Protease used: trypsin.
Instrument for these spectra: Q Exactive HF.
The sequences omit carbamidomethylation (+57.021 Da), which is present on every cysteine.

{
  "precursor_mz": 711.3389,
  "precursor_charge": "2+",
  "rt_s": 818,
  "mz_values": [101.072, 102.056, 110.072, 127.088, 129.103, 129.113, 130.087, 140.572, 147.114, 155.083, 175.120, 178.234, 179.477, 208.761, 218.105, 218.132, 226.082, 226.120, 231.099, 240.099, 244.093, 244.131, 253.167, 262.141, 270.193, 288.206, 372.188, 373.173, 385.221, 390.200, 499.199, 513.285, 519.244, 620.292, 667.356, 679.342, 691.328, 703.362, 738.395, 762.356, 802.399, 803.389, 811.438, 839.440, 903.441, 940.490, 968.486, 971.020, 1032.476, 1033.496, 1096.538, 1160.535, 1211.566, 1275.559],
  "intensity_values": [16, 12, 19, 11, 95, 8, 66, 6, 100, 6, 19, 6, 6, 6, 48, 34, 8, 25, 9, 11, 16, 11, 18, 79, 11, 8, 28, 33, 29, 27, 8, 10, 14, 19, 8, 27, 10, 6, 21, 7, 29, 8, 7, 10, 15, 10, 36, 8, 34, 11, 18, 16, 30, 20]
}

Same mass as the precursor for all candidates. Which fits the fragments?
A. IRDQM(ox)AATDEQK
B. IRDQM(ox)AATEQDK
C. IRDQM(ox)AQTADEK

B fits best. In terms of matched b and y ions, the counts are 11 for A, 15 for B and 7 for C.

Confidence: 99%
Fragment ions:
ion	m/z
Q immonium	101.072
E immonium	102.056
y1-H2O	129.103
R immonium	129.113
y1-NH3	130.087
y1	147.114
internal-TE	231.099
internal-DQ	244.093
y2-H2O	244.131
b2-NH3	253.167
y2	262.141
b2	270.193
y3-H2O	372.188
y3-NH3	373.173
b3	385.221
y3	390.200
b4	513.285
y4	519.244
y5	620.292
b6-CH4SO	667.356
parent-CH4SO²⁺	679.342
y6	691.328
b7-CH4SO	738.395
y7	762.356
b7	802.399
b8-CH4SO	839.440
b8	903.441
b9-CH4SO	968.486
b9	1032.476
b10-CH4SO	1096.538
b10	1160.535
b11-CH4SO	1211.566
b11	1275.559